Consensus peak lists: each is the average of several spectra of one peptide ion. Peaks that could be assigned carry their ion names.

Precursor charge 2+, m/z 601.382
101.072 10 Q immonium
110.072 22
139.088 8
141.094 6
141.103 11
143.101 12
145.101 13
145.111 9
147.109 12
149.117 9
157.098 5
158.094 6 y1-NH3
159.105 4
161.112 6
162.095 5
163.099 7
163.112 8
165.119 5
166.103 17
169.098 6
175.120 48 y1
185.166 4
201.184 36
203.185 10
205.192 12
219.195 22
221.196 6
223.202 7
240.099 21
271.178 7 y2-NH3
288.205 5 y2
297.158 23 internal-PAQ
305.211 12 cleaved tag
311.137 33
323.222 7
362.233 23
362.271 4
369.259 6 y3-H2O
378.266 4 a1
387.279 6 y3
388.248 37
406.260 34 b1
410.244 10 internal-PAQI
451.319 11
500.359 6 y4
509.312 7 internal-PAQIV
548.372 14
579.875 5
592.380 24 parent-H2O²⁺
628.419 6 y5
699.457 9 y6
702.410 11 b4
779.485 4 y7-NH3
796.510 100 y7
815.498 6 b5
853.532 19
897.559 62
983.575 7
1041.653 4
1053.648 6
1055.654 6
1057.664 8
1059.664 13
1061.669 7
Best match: [iTRAQ8plex]-TPAQIVIR, very strong
Modified residues: an iTRAQ 8-plex tag on the N-terminus
Elemental formula: C47[13C]7H96N15[15N]O14
Monoisotopic mass: 1200.7497 Da
Matched intensity: 39%
Backbone bonds with an ion: 7 of 7
Protein: Methylglyoxal reductase DkgA (dkgA, Q46857)

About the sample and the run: Sample organism: Escherichia coli. Peptides were fragmented with HCD.